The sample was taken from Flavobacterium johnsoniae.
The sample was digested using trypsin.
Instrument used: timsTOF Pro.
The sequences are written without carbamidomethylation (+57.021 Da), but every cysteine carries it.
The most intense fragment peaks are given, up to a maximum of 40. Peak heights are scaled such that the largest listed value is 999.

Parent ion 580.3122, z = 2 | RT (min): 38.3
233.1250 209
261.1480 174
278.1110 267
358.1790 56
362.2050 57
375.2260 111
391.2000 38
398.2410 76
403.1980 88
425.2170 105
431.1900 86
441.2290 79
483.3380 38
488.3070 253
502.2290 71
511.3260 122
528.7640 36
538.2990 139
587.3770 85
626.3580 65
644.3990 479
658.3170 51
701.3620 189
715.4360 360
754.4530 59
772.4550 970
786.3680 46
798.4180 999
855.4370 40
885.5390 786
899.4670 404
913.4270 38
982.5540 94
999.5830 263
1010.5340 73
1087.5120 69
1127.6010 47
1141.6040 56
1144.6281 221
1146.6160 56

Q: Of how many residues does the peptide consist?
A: Peptide length = 9 residues.

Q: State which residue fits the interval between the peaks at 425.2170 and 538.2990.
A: Gap: 113.0820 | Match: leucine or isoleucine (L/I) | Residue mass: 113.0841

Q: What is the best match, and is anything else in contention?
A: FLTPYIYSR [almost certain, 99%]

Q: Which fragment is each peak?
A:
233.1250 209 unassigned
261.1480 174 unassigned
278.1110 267 unassigned
358.1790 56 unassigned
362.2050 57 b3
375.2260 111 unassigned
391.2000 38 y6-NH3^2
398.2410 76 unassigned
403.1980 88 unassigned
425.2170 105 y3
431.1900 86 unassigned
441.2290 79 y7-H2O^2
483.3380 38 unassigned
488.3070 253 unassigned
502.2290 71 unassigned
511.3260 122 unassigned
528.7640 36 unassigned
538.2990 139 y4
587.3770 85 unassigned
626.3580 65 unassigned
644.3990 479 unassigned
658.3170 51 unassigned
701.3620 189 y5
715.4360 360 unassigned
754.4530 59 unassigned
772.4550 970 unassigned
786.3680 46 unassigned
798.4180 999 y6
855.4370 40 unassigned
885.5390 786 unassigned
899.4670 404 y7
913.4270 38 unassigned
982.5540 94 unassigned
999.5830 263 unassigned
1010.5340 73 unassigned
1087.5120 69 unassigned
1127.6010 47 unassigned
1141.6040 56 unassigned
1144.6281 221 unassigned
1146.6160 56 unassigned

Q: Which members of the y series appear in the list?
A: y3, y4, y5, y6 and y7.

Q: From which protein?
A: histidine kinase (SAMN05444388_10556, A0A1M5NLP8), residues 80 to 88 (not unique: other genes encoding it, 1).

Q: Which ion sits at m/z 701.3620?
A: mz=701.3620; ion=y5; description=the last 5 residues (YIYSR), charge 1+

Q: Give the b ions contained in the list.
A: b3.